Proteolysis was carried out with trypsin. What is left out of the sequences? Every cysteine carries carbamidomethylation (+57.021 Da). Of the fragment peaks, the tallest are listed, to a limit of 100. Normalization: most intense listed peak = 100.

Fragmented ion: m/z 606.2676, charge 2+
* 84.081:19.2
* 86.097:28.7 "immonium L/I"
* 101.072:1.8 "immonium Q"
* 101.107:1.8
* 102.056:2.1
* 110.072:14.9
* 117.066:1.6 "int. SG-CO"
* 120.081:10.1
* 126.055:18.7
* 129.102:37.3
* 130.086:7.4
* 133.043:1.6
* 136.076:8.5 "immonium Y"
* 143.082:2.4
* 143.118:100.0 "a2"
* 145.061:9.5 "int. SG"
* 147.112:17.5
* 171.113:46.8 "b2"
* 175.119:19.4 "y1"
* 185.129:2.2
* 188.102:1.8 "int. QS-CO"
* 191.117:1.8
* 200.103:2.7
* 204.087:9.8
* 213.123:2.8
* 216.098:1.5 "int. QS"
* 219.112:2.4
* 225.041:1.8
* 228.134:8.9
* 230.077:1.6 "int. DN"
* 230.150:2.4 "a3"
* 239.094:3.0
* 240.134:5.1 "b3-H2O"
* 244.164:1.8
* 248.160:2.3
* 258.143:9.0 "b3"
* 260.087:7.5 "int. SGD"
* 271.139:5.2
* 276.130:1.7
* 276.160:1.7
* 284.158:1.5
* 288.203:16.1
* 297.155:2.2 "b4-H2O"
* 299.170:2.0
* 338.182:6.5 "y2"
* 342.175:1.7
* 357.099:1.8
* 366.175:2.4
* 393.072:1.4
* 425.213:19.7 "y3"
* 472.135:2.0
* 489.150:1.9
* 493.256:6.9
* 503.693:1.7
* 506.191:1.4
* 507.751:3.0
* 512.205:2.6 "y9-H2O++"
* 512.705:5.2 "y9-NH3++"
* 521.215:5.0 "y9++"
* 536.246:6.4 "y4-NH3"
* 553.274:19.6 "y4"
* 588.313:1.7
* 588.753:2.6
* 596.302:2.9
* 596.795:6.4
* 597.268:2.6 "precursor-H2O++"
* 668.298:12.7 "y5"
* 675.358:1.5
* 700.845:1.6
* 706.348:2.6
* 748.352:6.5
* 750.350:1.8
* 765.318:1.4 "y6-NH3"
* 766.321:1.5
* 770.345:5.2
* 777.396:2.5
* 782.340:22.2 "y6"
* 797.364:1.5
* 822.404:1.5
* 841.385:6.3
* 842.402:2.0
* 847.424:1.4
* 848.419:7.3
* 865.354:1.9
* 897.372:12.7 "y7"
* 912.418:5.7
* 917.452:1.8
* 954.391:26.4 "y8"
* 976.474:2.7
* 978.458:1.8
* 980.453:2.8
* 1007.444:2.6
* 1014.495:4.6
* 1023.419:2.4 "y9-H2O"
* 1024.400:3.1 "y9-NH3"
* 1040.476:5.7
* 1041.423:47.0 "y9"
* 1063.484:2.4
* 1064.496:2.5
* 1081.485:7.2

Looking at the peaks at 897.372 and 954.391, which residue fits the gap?
The spacing comes out at 57.019. That corresponds to glycine (G), residue mass 57.021.

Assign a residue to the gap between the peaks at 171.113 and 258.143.
Here the gap is 87.030, a match for serine (S) with its residue mass of 87.032.

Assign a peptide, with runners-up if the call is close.
GLSGDNDQSYR, probability 99%

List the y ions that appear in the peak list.
y1, y2, y3, y4, y5, y6, y7, y8 and y9.

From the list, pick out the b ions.
b2 and b3.

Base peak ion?
m/z 143.118: a2, the first 2 residues (GL), charge 1+, minus CO.

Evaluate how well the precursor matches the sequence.
The calculated value is m/z 606.2680, and the resulting error is -0.7 ppm.